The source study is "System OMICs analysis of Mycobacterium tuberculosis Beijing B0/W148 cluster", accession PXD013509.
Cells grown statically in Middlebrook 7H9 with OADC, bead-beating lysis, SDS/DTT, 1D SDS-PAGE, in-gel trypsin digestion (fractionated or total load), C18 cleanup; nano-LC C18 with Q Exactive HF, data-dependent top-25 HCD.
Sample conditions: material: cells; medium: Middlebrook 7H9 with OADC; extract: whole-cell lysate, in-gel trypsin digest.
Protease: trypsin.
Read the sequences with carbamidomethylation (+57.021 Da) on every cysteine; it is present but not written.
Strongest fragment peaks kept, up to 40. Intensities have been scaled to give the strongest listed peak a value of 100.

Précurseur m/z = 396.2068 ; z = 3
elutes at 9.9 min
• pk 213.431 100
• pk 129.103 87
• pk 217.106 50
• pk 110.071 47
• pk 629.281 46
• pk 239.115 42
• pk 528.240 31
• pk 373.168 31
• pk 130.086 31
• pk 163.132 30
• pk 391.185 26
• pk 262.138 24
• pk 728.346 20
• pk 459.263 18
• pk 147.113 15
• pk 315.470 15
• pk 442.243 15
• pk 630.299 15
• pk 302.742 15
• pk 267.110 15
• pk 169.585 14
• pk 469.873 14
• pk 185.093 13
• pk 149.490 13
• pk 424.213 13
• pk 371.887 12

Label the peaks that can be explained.
y1 +K at 147.113, y2 +D at 262.138, y3 +E at 391.185, y4 +H at 528.240, y5 +T at 629.281, y6 +V at 728.346, b5 at 459.263, y1-H2O at 129.103, y1-NH3 at 130.086, y3-H2O at 373.168, Imm-H at 110.071

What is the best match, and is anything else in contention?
{"KAGTTVTHEDK": 0.99}

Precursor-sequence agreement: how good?
Error in ppm: -0.3 (calculated m/z 396.2069).